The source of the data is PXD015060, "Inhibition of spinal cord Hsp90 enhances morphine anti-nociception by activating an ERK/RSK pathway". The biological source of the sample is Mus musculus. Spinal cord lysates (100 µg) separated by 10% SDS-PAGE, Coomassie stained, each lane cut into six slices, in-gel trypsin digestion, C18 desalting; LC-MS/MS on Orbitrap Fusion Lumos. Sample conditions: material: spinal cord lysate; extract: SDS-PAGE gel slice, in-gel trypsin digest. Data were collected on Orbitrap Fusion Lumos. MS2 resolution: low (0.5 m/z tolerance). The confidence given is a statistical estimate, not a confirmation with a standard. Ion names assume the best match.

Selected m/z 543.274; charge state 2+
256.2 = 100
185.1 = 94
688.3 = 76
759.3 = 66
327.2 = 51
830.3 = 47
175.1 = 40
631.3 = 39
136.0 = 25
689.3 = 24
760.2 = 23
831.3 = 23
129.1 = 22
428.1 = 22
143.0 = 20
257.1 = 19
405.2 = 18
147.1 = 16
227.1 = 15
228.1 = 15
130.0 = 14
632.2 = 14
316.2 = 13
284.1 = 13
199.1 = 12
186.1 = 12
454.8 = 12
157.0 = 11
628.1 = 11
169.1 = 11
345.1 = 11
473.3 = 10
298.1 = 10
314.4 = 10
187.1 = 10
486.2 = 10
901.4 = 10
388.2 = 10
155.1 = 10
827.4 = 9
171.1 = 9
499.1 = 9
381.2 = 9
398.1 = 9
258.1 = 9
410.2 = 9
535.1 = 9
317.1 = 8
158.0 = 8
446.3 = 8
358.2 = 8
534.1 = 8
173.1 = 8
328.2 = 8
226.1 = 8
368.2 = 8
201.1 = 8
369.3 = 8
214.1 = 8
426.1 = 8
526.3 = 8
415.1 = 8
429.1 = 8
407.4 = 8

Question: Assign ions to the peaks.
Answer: 175.1 is y1 +R, 405.2 is y3 +MV, 631.3 is y5 +PE, 316.2 is y5++, 688.3 is y6 +G, 759.3 is y7 +A, 830.3 is y8 +A, 901.4 is y9 +A, 185.1 is b2 +[+42.0106]-AA, 327.2 is b4 +AA, 398.1 is b5 +A, 388.2 is y3-NH3, 157.0 is a2 or y1-H2O, 256.2 is b3 or y2-H2O, 632.2 is y5 isotope, 689.3 is y6 isotope, 760.2 is y7 isotope, 831.3 is y8 isotope

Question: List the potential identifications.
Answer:
1) [+42.0106]-AAAAAGPEMVR	99%

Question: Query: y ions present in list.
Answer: y1, y3, y5, y6, y7, y8 and y9.

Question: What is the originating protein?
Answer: Mitogen-activated protein kinase 1 (Mapk1, P63085), residues 3 to 13.

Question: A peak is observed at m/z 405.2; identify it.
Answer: m/z 405.2 = y3; the last 3 residues (MVR), charge 1+.

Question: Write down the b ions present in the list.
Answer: b2, b4 and b5.